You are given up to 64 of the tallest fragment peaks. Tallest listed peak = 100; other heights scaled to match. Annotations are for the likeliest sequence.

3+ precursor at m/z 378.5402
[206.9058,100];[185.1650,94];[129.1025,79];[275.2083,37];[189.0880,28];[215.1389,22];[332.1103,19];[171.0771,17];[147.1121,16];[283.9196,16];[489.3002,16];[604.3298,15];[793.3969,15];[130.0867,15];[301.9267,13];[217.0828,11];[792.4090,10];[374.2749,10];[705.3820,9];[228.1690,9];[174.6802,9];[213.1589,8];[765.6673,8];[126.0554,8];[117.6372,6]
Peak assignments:
* 185.1650 = a2
* 129.1025 = y1-H2O
* 275.2083 = y2
* 332.1103 = internal TDD
* 147.1121 = y1
* 489.3002 = y4
* 604.3298 = y5
* 130.0867 = y1-NH3
* 792.4090 = y7
* 374.2749 = y3
* 705.3820 = y6
* 213.1589 = b2
Putative peptide: VIESTDDVKK
Est. probability: 99%
Modified residues: none | Precursor error: +1.1 ppm | Explained intensity: 56% | Bond coverage: 8 of 9 | From protein: Transcription elongation factor NusA (PFDSM3638_06075, A0A5C0XSN7) | Location: 94-103 | Taxon: Pyrococcus furiosus | Stretches of unproven order: V1-I2

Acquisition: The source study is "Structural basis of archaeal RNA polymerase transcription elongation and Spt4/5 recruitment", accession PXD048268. Species of origin: Pyrococcus furiosus. The proteins had been digested by trypsin. Mass spectrometer: Q Exactive HF.